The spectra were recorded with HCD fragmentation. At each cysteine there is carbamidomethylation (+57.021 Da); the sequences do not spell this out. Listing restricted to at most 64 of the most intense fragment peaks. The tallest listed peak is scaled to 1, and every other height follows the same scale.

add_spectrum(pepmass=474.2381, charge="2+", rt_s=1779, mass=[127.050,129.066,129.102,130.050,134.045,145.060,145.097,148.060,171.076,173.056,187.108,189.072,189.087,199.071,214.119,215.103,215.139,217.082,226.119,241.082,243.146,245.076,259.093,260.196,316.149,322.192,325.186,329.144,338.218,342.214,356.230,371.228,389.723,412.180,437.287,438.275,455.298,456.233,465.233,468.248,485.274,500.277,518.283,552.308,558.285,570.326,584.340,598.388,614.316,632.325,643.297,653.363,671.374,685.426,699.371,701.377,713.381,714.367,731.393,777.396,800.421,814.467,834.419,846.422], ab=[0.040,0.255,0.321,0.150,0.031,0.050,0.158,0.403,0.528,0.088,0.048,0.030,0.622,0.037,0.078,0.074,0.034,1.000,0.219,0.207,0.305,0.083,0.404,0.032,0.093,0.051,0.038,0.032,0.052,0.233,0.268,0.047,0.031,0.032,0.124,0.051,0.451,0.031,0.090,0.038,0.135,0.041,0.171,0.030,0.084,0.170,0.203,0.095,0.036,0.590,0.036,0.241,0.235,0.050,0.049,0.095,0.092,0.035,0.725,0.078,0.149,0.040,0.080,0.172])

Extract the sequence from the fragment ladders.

Precursor neutral mass is 946.462 Da (m/z 474.2381, charge state 2+).

The y ladder begins at 19.018 (water plus a proton) and is read from the C-terminus:
y1 148.060: +129.042 = E
y 518.283: +370.223 = a stretch of undetermined residues
y 632.325: +114.042 = N
y 731.393: +99.068 = V
y 846.422: +115.029 = D
Whole peptide (MH+) minus the last y ion: 101.05 = T

Reading from the N-terminal end, the b series starts at a proton (1.007):
b2 217.082: +216.075 = tentatively D + T, or E + S, order unknown
b3 316.149: +99.067 = V
b5 558.285: +242.136 = tentatively E + L/I, or K + N, order unknown
b6 671.374: +113.089 = L/I
b7 800.421: +129.047 = E
(MH+ - H2O) less the final b ion: 129.04 = E

From b 558.285, y 518.283 and the neutral mass: 128.09 = K

With a calculated mass of 946.461 Da, TDVNKIEE is the matched peptide. The ladders do not distinguish L from I.

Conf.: secure, 99%
Fragment ions: 130.05 = y1-H2O+; 148.06 = y1+; 187.11 = int(DV-CO); 189.09 = a2+; 199.07 = b2-H2O+; 214.12 = int(VN); 215.10 = int(DV); 217.08 = b2+; 243.15 = int(NK); 259.09 = y2-H2O+; 316.15 = b3+; 329.14 = int(DVN); 342.21 = int(VNK); 356.23 = int(NKI); 371.23 = int(KIE); 412.18 = b4-H2O+; 455.30 = int(VNKI); 465.23 = precursor-H2O++; 485.27 = int(NKIE); 500.28 = y4-H2O+; 518.28 = y4+; 558.29 = b5+; 614.32 = y5-H2O+; 632.33 = y5+; 653.36 = b6-H2O+; 671.37 = b6+; 713.38 = y6-H2O+; 714.37 = y6-NH3+; 731.39 = y6+; 800.42 = b7+; 846.42 = y7+